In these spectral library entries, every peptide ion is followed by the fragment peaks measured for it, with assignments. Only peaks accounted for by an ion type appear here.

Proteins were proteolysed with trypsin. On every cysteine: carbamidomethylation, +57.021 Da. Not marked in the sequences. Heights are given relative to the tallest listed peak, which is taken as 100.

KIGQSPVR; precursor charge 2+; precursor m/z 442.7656
peak 643.356 100 <y6>
peak 756.439 49 <y7>
peak 434.259 20 <p-NH3++>
peak 458.266 10 <y4>
peak 433.767 7 <p-H2O++>
peak 386.203 6 <internal IGQS>
peak 175.119 6 <y1>
peak 354.211 5 <y3-NH3>
peak 371.246 5 <y3>
peak 625.352 2 <y6-H2O>
Confidence: near certain

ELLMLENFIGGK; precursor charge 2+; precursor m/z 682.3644
peak 1008.516 100 <y9>
peak 877.471 99 <y8>
peak 764.391 79 <y7>
peak 243.130 61 <b2>
peak 635.341 53 <y6>
peak 215.134 50 <a2>
peak 1121.584 49 <y10>
peak 338.207 31 <b3-H2O>
peak 356.214 26 <b3>
peak 469.240 14 <b4-H2O>
peak 374.233 12 <y4>
peak 487.253 12 <b4>
peak 746.372 11 <y7-H2O>
peak 225.120 8 <b2-H2O>
peak 582.335 8 <b5-H2O>
peak 972.483 8 <b8-H2O>
peak 990.493 8 <b8>
peak 618.334 7 <y6-NH3>
peak 358.211 6 <internal LLM>
peak 859.453 5 <y8-H2O>
peak 673.348 5 <p-H2O++>
peak 1104.572 4 <y10-NH3>
peak 104.050 3 <Imm-M>
peak 204.130 3 <y2>
peak 1086.564 3 <b9-NH3>
peak 1103.612 3 <y10-H2O>
peak 747.362 2 <y7-NH3>
Confidence: near certain